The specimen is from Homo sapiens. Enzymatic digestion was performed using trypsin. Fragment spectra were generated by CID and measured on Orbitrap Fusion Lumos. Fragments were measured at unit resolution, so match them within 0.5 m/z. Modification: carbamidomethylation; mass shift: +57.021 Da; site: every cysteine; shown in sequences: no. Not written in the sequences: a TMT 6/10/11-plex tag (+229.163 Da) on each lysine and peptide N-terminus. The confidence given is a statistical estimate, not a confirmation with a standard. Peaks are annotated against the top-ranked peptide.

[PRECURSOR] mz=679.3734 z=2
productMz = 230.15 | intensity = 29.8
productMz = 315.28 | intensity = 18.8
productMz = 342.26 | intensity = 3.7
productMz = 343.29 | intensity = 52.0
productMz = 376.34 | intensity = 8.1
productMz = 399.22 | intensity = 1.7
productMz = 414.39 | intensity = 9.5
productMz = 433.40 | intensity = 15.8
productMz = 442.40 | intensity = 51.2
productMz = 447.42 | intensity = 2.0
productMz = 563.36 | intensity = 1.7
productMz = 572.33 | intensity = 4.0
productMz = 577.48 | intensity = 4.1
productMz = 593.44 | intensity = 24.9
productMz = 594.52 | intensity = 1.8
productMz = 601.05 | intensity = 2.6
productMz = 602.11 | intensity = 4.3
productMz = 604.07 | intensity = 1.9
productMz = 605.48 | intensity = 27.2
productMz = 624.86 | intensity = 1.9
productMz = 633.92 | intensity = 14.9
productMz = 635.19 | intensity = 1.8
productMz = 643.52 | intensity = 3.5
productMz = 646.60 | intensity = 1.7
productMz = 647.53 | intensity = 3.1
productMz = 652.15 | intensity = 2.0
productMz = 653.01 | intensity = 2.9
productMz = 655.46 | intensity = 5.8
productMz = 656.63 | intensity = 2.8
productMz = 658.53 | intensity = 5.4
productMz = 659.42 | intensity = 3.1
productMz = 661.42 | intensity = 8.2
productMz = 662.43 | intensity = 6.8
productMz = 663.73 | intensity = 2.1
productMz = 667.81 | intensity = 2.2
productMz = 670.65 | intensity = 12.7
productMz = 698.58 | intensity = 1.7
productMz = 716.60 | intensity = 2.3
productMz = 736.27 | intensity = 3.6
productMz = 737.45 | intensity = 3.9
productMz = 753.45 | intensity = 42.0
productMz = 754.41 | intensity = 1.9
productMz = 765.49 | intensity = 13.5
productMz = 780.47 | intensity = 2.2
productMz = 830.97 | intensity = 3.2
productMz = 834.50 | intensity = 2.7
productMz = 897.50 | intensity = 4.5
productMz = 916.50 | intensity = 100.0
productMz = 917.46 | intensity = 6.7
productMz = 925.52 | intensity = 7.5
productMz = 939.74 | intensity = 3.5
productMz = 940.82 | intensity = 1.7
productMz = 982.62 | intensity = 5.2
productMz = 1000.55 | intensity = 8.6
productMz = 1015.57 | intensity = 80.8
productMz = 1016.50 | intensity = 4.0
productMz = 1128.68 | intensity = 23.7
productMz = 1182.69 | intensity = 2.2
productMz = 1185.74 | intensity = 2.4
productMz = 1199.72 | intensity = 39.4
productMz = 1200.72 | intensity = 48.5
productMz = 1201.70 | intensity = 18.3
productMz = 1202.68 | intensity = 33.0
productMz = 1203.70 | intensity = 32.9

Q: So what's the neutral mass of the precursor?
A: Multiplying (m/z − 1.00728) by 2 gives a neutral mass of 1356.732 Da.

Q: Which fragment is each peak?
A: 376.34 [y1], 433.40 [y2], 593.44 [y3], 753.45 [y4], 916.50 [y5], 1015.57 [y6], 343.29 [b1], 442.40 [b2], 605.48 [b3], 765.49 [b4], 925.52 [b5], 982.62 [b6], 315.28 [a1], 414.39 [a2], 577.48 [a3], 737.45 [a4], 897.50 [a5], 670.65 [parent-H2O²⁺], 594.52 [y3 iso1], 754.41 [y4 iso1], 917.46 [y5 iso1], 1016.50 [y6 iso1]

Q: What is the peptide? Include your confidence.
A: LVYCCGK
Match confidence: 99%
Alternatives: none found